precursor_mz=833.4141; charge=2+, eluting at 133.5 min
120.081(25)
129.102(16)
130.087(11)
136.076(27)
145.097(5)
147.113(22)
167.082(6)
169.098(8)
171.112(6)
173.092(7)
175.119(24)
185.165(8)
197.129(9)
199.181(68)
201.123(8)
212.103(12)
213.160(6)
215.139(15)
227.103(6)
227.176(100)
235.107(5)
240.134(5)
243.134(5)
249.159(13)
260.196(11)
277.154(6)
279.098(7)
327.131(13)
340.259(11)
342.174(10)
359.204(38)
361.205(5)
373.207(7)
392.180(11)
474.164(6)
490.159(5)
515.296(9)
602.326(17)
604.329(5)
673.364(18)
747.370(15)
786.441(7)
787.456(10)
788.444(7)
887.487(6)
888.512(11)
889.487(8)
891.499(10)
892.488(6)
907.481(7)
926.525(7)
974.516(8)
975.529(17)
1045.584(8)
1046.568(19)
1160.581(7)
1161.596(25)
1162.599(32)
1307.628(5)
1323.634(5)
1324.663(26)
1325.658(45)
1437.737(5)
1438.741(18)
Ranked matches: {"ATPNDM[Dioxidation]IGEVAQFIK": "40%"}
Ion assignments:
imm F	120.08
y1-H2O	129.10
y1-NH3	130.09
a2	145.10
y1	147.11
b2	173.09
y2	260.20
y13++	747.37
y8	891.50

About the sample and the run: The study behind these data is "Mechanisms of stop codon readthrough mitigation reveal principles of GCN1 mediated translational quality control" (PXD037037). The study covers Caenorhabditis elegans and Homo sapiens. The protease here was trypsin. Mass spectrometer Q Exactive HF, fragmentation HCD.